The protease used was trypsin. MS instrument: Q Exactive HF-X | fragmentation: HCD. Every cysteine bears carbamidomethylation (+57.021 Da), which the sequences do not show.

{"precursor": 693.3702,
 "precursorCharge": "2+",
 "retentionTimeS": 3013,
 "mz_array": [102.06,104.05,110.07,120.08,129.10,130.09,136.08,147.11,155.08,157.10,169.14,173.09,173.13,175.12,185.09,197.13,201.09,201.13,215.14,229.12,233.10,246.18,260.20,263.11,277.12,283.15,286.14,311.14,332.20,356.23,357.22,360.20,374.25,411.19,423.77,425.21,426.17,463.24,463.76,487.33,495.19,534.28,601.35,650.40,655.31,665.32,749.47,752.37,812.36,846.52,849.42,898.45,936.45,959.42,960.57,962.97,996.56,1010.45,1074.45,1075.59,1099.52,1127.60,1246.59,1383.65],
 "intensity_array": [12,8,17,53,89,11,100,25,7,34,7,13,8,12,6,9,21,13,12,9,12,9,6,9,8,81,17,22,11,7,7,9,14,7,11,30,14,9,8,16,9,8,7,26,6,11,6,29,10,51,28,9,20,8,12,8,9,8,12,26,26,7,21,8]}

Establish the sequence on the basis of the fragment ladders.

Precursor neutral mass is 1384.726 Da (m/z 693.3702, charge state 2+).

y ladder (C-terminus first), start = water + proton (19.018):
y1 147.11: +128.09 = K
y2 246.18: +99.07 = V
y3 374.25: +128.07 = Q
y4 487.33: +113.08 = L/I
y5 650.40: +163.07 = Y
y6 749.47: +99.07 = V
y7 846.52: +97.05 = P
y8 960.57: +114.05 = N
y9 1075.59: +115.02 = D
Subtract the last y ion from the whole peptide (MH+): 310.14 = possibly F + Y

These steps get as far as [310.14]DNPVYLQVK, leaving the gaps open. Read L as L or I.

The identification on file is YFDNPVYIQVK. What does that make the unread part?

310.14 = YF (calculated 310.132)
Calculated mass 1384.703 Da; observed 1384.726 Da.

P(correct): 99%
Ions assigned: 147.11 [y(1)] | 246.18 [y(2)] | 374.25 [y(3)] | 487.33 [y(4)] | 650.40 [y(5)] | 749.47 [y(6)] | 846.52 [y(7)] | 423.77 [y(7)++] | 960.57 [y(8)] | 1075.59 [y(9)] | 311.14 [b(2)] | 129.10 [y(1)-H2O] | 130.09 [y(1)-NH3] | 356.23 [y(3)-H2O] | 357.22 [y(3)-NH3] | 283.15 [a(2)] | 169.14 [PV-CO internal] | 197.13 [PV internal] | 263.11 [FD internal] | 360.20 [PVY internal] | 601.35 [PVYIQ internal] | 120.08 [immonium F] | 136.08 [immonium Y]